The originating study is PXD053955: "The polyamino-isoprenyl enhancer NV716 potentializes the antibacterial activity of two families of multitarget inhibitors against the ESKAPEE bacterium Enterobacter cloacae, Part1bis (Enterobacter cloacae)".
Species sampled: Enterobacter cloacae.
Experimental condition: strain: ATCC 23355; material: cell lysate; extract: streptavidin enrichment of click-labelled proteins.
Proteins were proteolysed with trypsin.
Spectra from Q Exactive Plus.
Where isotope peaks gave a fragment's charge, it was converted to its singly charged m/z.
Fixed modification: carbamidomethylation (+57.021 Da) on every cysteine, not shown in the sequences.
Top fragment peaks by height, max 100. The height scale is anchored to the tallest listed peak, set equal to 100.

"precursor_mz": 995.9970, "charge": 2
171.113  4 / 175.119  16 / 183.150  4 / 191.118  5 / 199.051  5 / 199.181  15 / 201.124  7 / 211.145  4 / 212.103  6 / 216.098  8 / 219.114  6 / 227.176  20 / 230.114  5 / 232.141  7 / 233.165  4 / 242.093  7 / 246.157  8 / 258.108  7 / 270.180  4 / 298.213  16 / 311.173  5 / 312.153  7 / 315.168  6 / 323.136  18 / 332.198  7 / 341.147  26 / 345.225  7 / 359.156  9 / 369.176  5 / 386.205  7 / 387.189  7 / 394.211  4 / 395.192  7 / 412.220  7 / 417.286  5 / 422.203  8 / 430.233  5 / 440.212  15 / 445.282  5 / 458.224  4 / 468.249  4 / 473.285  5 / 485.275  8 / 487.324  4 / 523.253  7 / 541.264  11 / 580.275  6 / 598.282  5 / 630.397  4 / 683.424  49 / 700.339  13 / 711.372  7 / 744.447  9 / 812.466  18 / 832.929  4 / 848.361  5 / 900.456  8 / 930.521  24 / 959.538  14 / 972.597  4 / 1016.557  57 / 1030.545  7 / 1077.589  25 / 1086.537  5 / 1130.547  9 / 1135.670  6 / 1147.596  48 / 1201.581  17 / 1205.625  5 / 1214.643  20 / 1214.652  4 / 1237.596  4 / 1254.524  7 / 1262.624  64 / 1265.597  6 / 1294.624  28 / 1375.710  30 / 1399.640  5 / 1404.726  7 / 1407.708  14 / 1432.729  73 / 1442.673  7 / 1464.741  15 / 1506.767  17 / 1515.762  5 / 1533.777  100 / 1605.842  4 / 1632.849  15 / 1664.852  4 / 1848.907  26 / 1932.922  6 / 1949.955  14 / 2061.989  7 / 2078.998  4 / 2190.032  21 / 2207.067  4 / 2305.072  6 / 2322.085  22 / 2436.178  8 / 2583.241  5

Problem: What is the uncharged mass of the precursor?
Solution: By the relation M = (m/z − 1.00728) × 2, M is 1989.979 Da.

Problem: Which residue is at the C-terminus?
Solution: Arginine (R)

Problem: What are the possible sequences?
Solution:
1) EGATVTGLDMGFEPLQVAR (99%)

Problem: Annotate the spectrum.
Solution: {"y1": 175.12, "y2": 246.16, "y3": 345.23, "y4": 473.29, "y6": 683.42, "y7": 812.47, "y8": 959.54, "y9": 1016.56, "y10": 1147.60, "y11": 1262.62, "y12": 1375.71, "y13": 1432.73, "y14": 1533.78, "y15": 1632.85, "b3": 258.11, "b4": 359.16, "b5": 458.22, "y14-H2O": 1515.76, "b4-H2O": 341.15, "b5-H2O": 440.21, "b6-H2O": 541.26, "b7-H2O": 598.28, "b8-H2O": 711.37, "a3": 230.11, "a5": 430.23, "internal GL": 171.11, "internal PL-CO": 183.15, "internal TV": 201.12, "internal PL": 211.15, "internal TGLD": 387.19, "internal EPLQ": 468.25}

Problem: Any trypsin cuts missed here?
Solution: Missed cleavages: none.

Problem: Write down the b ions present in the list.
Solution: b3, b4 and b5.